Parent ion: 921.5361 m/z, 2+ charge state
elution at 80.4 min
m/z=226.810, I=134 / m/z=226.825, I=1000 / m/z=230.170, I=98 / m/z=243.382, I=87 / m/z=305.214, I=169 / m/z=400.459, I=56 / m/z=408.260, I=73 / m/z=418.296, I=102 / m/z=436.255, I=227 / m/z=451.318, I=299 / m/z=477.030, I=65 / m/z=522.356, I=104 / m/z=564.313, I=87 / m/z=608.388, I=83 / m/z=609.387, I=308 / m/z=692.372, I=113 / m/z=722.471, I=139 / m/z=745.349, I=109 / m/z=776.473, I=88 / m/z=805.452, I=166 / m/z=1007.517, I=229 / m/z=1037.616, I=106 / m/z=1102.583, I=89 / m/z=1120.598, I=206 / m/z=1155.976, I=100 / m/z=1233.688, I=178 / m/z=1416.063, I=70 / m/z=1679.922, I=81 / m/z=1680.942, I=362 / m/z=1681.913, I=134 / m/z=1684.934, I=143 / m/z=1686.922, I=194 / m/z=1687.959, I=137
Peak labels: [(305.214, "whole tag"), (408.260, "a1"), (436.255, "b1"), (451.318, "y1"), (522.356, "y2"), (564.313, "b2"), (609.387, "y3"), (692.372, "b3"), (722.471, "y4"), (805.452, "b4"), (1007.517, "b6"), (1037.616, "y7"), (1102.583, "b7-18"), (1120.598, "b7"), (1233.688, "b8")]
What it could be:
1. (tmtpro)-MQQLDSIISAK(tmtpro), probability 99%
Calculated mass: 1841.0578 Da; Bond coverage: 9 of 10; Measured neutral mass: 1841.058 Da; Residues the ladder does not order: D5-S6

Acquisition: Proteolytic enzyme: trypsin. Recorded on Orbitrap Fusion Lumos.